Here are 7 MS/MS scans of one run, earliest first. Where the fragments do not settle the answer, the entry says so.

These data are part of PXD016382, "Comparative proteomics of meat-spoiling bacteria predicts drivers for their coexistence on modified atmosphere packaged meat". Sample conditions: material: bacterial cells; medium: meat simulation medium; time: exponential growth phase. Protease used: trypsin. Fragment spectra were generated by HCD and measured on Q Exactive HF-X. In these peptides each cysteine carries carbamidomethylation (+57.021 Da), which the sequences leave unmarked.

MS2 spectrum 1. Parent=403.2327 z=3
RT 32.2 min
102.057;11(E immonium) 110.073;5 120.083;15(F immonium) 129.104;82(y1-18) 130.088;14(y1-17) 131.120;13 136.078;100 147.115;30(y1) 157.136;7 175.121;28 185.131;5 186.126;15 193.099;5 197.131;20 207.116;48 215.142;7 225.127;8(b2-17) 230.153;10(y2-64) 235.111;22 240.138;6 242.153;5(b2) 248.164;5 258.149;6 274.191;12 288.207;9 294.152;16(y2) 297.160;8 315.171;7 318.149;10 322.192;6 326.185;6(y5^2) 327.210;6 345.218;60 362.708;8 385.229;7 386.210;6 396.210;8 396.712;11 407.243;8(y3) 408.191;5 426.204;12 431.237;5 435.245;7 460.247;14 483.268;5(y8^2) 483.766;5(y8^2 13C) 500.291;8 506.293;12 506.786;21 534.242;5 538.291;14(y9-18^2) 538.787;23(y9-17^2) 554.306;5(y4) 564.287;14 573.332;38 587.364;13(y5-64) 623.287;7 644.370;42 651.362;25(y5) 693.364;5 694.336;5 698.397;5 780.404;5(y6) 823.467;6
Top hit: IQGKEPFIM[Oxidation]K at M+1
How sure: 90%
Other possibilities: none close

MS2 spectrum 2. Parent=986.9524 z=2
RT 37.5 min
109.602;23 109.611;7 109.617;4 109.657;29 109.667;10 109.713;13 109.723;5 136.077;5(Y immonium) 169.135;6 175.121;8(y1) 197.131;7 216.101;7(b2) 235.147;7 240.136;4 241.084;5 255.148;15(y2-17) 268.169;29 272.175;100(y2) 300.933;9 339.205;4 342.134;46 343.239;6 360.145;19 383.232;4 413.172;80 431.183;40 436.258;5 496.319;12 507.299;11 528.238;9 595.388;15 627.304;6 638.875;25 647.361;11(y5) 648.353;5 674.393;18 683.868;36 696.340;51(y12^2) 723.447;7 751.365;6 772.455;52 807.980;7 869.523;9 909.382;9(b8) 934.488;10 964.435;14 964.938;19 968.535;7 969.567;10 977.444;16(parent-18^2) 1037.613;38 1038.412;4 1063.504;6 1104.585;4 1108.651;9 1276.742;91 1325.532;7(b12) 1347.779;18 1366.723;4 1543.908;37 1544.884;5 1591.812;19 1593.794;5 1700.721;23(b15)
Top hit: TNYSDGRDESAEVFEPR at M+1
How sure: 90%
Other possibilities: none close

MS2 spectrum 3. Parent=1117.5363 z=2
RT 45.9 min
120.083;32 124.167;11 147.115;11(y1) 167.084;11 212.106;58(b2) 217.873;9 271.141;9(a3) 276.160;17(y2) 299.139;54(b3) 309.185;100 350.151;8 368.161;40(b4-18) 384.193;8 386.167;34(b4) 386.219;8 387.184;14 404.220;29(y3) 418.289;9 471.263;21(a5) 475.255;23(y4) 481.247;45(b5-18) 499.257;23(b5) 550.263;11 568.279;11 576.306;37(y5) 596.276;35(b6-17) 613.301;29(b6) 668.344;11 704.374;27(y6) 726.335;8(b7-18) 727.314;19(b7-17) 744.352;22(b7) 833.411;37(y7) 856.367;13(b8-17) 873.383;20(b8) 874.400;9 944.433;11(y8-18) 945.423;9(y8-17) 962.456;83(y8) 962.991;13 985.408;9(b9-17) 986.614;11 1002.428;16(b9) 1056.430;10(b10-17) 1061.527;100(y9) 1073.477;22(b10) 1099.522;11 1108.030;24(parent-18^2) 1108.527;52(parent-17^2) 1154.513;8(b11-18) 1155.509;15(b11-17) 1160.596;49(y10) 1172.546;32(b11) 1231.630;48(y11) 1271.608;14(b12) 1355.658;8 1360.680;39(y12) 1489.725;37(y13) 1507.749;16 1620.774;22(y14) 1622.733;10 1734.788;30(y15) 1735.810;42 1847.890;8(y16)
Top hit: PNSSINMEEAVVEEQTAQEK at M+1
How sure: 99%
Other possibilities: none close

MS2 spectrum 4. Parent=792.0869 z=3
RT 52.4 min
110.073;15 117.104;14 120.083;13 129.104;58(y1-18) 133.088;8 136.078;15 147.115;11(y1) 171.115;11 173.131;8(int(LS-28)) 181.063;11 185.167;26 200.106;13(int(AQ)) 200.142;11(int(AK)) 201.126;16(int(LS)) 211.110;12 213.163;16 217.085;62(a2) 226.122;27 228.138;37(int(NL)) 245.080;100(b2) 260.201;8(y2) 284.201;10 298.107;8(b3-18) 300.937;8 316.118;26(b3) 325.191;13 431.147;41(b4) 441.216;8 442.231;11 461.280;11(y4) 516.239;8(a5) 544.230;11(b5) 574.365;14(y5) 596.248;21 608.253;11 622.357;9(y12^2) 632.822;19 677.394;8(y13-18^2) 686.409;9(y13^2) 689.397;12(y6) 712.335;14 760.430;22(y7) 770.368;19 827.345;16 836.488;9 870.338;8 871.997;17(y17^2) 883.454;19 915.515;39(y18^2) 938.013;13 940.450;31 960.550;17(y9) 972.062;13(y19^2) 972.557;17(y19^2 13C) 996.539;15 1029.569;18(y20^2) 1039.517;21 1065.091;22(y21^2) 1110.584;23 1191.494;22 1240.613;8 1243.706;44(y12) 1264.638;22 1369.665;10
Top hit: DEADLSAQTAKPSVSLADLSNLK at M+1
How sure: 99%
Other possibilities: none close

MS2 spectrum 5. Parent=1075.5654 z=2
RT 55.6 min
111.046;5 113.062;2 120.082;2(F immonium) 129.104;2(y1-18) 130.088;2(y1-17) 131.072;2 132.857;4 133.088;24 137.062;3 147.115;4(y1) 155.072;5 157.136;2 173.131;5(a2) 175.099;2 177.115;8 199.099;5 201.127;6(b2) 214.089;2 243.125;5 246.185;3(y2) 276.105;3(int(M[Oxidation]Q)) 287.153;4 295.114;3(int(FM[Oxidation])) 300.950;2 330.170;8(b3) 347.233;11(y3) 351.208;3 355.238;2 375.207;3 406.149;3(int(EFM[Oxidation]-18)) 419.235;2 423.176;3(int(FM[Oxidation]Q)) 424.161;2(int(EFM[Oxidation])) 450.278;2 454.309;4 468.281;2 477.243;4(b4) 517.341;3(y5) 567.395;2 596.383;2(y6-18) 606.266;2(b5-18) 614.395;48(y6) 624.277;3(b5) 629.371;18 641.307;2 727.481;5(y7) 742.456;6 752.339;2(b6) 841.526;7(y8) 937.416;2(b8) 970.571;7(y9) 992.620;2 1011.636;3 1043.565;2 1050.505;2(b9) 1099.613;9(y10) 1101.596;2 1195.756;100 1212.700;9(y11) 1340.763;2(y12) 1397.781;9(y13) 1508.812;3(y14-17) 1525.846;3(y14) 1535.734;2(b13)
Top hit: SLEFM[Oxidation]QGQLEENLPGLTVK at M+1
How sure: 99%
Other possibilities: none close

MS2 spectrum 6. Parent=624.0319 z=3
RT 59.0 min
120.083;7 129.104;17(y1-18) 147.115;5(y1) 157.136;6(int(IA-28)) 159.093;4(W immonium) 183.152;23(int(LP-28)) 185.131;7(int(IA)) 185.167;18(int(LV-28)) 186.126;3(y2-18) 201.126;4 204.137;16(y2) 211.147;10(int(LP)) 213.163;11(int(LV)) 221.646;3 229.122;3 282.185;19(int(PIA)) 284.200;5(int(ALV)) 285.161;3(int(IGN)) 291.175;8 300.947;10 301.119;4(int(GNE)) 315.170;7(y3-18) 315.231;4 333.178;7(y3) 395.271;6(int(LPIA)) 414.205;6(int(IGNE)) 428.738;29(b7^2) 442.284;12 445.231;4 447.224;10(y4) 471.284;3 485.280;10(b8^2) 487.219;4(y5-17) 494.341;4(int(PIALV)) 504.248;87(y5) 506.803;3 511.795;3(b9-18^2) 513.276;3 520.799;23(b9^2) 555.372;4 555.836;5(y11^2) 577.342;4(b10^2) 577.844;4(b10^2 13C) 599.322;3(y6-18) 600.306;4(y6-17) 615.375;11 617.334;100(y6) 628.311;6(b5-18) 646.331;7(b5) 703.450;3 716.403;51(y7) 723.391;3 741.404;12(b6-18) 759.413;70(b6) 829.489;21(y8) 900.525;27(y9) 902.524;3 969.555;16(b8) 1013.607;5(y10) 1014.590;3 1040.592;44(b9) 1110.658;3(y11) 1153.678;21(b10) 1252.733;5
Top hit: KWETTLPIALVIGNEGK at M+1
How sure: 99%
Other possibilities: none close

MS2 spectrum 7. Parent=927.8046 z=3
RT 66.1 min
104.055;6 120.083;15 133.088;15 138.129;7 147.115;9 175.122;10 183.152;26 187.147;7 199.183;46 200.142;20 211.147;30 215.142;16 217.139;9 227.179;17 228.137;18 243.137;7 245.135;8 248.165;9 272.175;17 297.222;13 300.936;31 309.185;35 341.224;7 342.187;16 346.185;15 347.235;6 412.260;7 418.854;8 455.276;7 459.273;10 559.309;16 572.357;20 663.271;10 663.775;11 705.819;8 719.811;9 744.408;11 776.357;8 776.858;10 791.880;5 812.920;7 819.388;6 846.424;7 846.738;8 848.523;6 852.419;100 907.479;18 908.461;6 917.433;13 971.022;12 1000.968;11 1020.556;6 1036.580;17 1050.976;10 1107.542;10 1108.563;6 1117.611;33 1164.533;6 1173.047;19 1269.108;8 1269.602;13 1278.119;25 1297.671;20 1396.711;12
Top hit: unidentified